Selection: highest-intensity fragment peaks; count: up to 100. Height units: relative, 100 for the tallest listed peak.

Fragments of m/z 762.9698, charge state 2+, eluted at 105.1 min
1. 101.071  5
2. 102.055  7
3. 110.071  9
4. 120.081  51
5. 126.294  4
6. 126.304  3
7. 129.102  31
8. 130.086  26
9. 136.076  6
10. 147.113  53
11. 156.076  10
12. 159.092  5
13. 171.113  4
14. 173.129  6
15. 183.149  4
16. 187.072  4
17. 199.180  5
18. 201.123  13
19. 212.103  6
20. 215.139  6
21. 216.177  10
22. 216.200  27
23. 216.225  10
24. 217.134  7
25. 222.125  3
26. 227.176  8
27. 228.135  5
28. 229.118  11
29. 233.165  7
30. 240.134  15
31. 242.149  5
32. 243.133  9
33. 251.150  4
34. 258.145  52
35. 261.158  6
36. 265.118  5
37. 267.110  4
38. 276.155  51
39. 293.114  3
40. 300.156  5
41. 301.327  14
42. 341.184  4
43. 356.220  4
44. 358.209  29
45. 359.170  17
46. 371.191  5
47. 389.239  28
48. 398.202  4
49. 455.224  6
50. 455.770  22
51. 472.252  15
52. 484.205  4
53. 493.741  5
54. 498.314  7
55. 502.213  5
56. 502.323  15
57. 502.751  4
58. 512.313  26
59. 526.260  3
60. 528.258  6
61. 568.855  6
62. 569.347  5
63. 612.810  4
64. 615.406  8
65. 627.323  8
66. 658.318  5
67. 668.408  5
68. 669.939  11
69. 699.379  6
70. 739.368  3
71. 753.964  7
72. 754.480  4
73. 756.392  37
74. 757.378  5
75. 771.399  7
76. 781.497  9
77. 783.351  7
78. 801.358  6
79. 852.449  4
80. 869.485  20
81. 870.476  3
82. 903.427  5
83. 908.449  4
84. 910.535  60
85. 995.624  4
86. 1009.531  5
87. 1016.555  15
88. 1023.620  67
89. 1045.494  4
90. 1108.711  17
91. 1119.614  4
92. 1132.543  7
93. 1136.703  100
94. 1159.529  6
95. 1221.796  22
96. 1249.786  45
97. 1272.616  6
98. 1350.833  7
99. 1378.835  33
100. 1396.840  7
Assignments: 102.055 = E immonium | 129.102 = y1-H2O | 130.086 = y1-NH3 | 147.113 = y1 | 187.072 = b2 | 199.180 = internal IL-CO | 215.139 = internal EI-CO | 227.176 = internal IL | 243.133 = internal EI | 258.145 = y2-H2O | 276.155 = y2 | 300.156 = b3 | 356.220 = internal EIL | 389.239 = y3 | 455.770 = b8++ | 502.323 = y4 | 512.313 = b9++ | 568.855 = b10++ | 615.406 = y5 | 668.408 = b6 | 669.939 = y11++ | 753.964 = prec-H2O++ | 781.497 = b7 | 910.535 = b8 | 995.624 = a9 | 1023.620 = b9 | 1108.711 = a10 | 1136.703 = b10 | 1221.796 = a11 | 1249.786 = b11 | 1350.833 = a12 | 1378.835 = b12
Peptide call: GEILRVIEILIEK (prob. 0.99)
PTMs: none; Chemical formula: C70H125N17O20; Theoretical neutral mass: 1523.9287 Da; Mass error: -2.4 ppm; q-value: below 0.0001; Source protein: WD repeat-containing protein 7 (Wdr7, Q920I9); Protein positions: 1303-1315; Protein's organism: Mus musculus; Order not shown by the fragments: G1-E2, L4-V6

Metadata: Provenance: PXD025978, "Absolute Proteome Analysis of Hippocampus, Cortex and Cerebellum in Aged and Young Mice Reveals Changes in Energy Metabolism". Derived from Mus musculus. The sample: strain: C57BL/10J; extract: SDS lysate, MED FASP LysC and trypsin digest. The protein sample was treated with trypsin for digestion. Setup: Q Exactive HF, HCD.